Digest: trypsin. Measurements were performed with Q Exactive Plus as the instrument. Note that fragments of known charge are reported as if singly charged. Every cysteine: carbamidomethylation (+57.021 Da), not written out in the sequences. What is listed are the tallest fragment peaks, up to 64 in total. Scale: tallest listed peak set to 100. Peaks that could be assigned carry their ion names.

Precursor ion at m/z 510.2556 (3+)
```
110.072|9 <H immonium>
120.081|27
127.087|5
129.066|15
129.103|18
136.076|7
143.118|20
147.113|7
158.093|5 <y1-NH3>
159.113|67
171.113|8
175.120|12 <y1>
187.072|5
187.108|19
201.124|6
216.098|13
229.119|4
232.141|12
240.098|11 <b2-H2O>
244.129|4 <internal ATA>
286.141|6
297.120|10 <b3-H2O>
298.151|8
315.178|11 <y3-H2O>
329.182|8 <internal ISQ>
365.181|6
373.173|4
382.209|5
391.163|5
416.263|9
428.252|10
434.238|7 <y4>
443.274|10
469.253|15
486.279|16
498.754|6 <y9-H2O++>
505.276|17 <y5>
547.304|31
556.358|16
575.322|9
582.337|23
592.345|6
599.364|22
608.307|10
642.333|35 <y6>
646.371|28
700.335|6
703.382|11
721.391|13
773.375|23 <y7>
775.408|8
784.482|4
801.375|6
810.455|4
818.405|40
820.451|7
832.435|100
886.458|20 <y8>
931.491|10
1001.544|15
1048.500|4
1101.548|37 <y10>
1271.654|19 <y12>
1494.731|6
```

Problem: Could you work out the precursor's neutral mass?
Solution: Take the m/z, subtract 1.00728, multiply what remains by 3, and you get 1527.745 Da.

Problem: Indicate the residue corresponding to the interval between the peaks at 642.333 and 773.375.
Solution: The spacing comes out at 131.042. That corresponds to methionine (M), residue mass 131.040.

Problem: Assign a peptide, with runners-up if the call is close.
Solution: EQGISQLMHATASR - 0.99

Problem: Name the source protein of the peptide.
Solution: IclR family transcriptional regulator (HWQ14_06320, A0A7H8UKL2), residues 205 to 218.

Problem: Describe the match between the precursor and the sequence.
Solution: The calculated value is m/z 510.2561, and the resulting error is -0.9 ppm.

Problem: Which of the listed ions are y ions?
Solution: y1, y4, y5, y6, y7, y8, y10 and y12.

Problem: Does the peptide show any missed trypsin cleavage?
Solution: There are none.